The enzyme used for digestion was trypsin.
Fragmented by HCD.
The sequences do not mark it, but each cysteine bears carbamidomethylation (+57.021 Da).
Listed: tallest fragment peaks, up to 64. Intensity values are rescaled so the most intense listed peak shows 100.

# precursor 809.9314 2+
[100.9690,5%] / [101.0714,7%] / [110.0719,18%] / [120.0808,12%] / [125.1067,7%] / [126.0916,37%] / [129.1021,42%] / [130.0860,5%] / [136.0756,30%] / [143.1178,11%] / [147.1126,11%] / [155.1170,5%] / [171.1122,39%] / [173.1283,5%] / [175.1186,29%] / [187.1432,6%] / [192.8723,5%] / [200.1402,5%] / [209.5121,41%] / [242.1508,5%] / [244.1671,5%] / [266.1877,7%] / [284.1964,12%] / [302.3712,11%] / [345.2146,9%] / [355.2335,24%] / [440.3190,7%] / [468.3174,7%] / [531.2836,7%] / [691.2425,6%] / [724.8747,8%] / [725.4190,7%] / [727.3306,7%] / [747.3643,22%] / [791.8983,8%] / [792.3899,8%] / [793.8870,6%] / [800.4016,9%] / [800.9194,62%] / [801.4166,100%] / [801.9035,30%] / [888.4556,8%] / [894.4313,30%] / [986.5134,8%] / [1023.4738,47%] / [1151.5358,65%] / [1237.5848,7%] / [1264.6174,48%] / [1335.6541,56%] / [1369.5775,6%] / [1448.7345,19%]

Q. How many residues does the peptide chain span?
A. Number of residues: 13.

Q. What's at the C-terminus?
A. Arginine, R.

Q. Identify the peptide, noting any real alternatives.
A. (ac)-KLALQEFSELNER (90%)

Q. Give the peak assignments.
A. 101.0714: Imm-Q, 120.0808: Imm-F, 143.1178: a1, 171.1122: b1, 175.1186: y1, 242.1508: int. LQ, 266.1877: b2-H2O, 284.1964: b2, 355.2335: b3, 468.3174: b4, 531.2836: y4, 724.8747: y12^2+, 725.4190: b6, 747.3643: y6, 800.9194: precursor-H2O^2+, 801.4166: precursor-NH3^2+, 894.4313: y7, 1023.4738: y8, 1151.5358: y9, 1264.6174: y10, 1335.6541: y11, 1448.7345: y12